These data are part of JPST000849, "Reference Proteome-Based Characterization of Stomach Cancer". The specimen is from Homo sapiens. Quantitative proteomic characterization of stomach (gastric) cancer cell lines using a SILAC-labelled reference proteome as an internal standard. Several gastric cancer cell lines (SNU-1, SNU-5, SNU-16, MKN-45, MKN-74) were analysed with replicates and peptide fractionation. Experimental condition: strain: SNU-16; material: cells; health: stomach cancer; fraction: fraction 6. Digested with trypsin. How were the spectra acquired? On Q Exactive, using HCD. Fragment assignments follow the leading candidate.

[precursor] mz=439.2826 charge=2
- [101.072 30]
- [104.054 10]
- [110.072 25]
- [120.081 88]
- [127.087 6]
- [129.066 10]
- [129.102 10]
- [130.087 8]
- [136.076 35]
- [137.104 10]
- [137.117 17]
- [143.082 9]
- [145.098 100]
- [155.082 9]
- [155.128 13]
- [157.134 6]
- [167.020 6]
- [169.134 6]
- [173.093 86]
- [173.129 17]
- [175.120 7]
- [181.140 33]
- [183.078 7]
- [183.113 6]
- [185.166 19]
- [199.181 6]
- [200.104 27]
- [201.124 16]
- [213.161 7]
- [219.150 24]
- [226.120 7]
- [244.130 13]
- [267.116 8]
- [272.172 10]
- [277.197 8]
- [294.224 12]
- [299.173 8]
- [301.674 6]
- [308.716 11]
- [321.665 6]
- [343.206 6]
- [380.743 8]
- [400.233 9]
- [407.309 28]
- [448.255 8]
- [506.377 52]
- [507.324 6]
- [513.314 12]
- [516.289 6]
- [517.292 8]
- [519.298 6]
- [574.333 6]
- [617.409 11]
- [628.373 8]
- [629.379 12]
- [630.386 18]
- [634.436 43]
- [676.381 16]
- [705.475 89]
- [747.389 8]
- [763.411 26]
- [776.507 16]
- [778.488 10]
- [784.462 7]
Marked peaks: 181.140 y1+; 294.224 y2+; 407.309 y3+; 506.377 y4+; 634.436 y5+; 705.475 y6+; 776.507 y7+; 173.093 b2+; 244.130 b3+; 277.197 y2-NH3+; 617.409 y5-NH3+; 155.082 b2-H2O+; 226.120 b3-H2O+; 145.098 a2+; 143.082 int(AA); 185.166 int(VL-CO); 200.104 int(AQ); 213.161 int(VL); 299.173 int(AQV); 101.072 imm(Q)
Shortlist: {"TAAQVLIR(+6)": "firm"}
Elemental formula: C32[13C]6H70N12O11; Monoisotopic mass: 876.5488 Da; Share of listed intensity explained: 52%; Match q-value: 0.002; Protein: Aldo-keto reductase family 1 member B10 (AKR1B10, O60218); Position in protein: 244-251; Organism: Homo sapiens; Measured neutral mass: 876.551 Da; Order taken from the database: none